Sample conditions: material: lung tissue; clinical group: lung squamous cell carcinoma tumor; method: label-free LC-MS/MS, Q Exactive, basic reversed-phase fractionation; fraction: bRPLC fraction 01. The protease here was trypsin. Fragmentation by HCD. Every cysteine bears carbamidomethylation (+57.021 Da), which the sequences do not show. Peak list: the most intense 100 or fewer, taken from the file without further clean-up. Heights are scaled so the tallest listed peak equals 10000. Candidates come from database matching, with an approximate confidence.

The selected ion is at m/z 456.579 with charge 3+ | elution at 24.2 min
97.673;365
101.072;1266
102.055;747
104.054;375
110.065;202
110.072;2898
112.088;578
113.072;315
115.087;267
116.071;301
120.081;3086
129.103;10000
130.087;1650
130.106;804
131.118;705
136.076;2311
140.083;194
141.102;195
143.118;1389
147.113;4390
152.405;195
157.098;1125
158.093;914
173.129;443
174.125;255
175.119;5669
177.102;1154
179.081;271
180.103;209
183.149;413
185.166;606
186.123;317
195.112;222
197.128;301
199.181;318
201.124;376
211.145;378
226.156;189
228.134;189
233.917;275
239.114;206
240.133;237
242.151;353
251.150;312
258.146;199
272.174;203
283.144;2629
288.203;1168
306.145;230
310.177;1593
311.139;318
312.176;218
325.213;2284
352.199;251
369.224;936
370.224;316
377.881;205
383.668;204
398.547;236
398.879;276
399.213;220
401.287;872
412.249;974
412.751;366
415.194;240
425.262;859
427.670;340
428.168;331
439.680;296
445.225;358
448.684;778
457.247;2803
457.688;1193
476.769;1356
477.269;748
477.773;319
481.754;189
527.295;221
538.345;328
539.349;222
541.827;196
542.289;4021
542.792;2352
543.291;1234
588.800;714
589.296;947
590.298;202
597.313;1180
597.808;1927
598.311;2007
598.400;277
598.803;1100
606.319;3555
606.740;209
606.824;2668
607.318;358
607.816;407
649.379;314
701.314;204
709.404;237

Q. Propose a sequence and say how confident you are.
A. [Carbamyl]-LQMEREHLLR [99%]

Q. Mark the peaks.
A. imm(Q) (101.072), imm(E) (102.055), imm(M) (104.054), imm(H) (110.072), imm(R-NH3) (112.088), a1 (129.103), a1 isotope (130.106), b1 (157.098), y1-NH3 (158.093), y1 (175.119), internal HL (251.150), y2 (288.203), y3 (401.287), y6(2+) (412.249), y6(2+) isotope (412.751), internal ERE (415.194), y7(2+) (476.769), y7(2+) isotope (477.269), y7(2+) 2nd isotope (477.773), y4 (538.345), y4 isotope (539.349), y8(2+) (542.289), y8(2+) isotope (542.792), y8(2+) 2nd isotope (543.291), b9-NH3(2+) (588.800), b9-NH3(2+) isotope (589.296), b9(2+) (597.313), y9-NH3(2+) (597.808), y9-NH3(2+) isotope (598.311), y9(2+) (606.319), y9(2+) isotope (606.824), y5-H2O (649.379)

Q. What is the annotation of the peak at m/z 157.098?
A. m/z: 157.098 | Ion: b1 | Description: the first residue (L), charge 1+

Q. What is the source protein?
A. Guanylate-binding protein 6 (GBP6, Q6ZN66), residues 534 to 543.